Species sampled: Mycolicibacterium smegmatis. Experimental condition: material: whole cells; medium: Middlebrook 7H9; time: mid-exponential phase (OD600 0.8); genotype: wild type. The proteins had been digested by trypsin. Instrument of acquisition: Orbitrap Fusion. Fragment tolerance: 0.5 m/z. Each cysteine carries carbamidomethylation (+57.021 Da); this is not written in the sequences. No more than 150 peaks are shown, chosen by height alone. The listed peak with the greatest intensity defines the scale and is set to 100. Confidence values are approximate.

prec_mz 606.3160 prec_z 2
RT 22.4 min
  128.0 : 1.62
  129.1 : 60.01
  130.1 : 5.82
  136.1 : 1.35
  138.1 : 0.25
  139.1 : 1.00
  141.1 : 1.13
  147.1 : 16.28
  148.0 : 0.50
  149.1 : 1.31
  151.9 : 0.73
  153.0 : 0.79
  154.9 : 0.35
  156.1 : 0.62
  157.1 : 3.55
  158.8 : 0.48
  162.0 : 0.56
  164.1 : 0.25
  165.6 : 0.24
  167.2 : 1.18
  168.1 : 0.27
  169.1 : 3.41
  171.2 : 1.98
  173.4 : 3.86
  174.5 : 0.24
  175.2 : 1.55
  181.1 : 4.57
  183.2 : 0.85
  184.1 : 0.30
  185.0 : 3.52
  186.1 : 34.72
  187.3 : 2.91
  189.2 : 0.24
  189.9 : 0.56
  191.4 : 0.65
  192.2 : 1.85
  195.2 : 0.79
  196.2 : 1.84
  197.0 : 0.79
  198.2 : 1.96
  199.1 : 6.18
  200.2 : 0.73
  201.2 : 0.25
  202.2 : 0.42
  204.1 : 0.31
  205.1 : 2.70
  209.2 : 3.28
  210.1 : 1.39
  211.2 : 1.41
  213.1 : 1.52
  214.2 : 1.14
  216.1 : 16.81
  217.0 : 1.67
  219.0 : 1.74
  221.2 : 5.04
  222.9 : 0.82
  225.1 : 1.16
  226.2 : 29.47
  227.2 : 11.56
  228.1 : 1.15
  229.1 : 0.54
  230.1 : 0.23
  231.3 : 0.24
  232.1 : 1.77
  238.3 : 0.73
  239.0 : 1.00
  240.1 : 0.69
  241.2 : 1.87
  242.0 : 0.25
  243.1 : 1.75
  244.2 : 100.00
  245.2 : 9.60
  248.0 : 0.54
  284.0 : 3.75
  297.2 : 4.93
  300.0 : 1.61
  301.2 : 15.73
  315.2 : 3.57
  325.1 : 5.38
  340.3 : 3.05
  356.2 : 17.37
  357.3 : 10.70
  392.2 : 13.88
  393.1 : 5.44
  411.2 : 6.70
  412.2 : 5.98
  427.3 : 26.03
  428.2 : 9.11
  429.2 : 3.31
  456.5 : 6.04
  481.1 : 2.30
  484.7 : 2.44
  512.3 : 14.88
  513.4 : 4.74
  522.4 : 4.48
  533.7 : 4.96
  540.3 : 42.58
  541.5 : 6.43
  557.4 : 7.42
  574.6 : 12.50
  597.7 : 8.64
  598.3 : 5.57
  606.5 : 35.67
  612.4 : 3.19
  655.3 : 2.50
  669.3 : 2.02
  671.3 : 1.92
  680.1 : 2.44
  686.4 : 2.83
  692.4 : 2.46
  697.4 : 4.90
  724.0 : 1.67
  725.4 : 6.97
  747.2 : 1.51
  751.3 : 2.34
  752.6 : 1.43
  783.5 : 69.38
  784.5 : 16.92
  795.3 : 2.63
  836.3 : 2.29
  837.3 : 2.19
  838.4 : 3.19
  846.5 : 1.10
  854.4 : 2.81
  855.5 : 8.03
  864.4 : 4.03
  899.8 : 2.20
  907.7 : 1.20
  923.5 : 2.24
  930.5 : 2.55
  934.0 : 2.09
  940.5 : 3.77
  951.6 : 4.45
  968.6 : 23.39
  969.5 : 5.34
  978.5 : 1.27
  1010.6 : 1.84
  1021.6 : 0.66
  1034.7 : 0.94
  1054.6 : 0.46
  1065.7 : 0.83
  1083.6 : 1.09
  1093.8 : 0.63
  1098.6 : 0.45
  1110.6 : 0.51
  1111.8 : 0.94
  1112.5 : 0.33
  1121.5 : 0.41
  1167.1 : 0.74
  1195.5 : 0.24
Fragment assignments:
147.1	y1 +K
357.3	y3 +LP
557.4	y5 +Q[+0.9840]A
686.4	y6 +E
783.5	y7 +P
392.2	y7^2
456.5	y8^2 +K
968.6	y9 +G
301.2	b3 +NEG
655.3	b6 +KPE
855.5	b8 +Q[+0.9840]A
129.1	y1-18
340.3	y3-17
669.3	y6-17
411.2	b4-18
838.4	b8-17
216.1	a2
940.5	a9
226.2	b2-18 or y2-18
244.2	y2 or b2
540.3	y5-17 or y10-18^2
597.7	p-18^2
784.5	y7 iso1
969.5	y9 iso1
Candidate peptides:
- NEGKPEQ[+0.9840]ALPK	0.99
Molecular formula: C52H86N14O19 | Calculated mass: 1210.6194 Da | Bond coverage: 7 of 10 | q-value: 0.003 | From protein: Elongation factor Ts (tsf, A0QVB9) | Protein positions: 215-225 | Species: Mycolicibacterium smegmatis | Observed mass: 1210.617 Da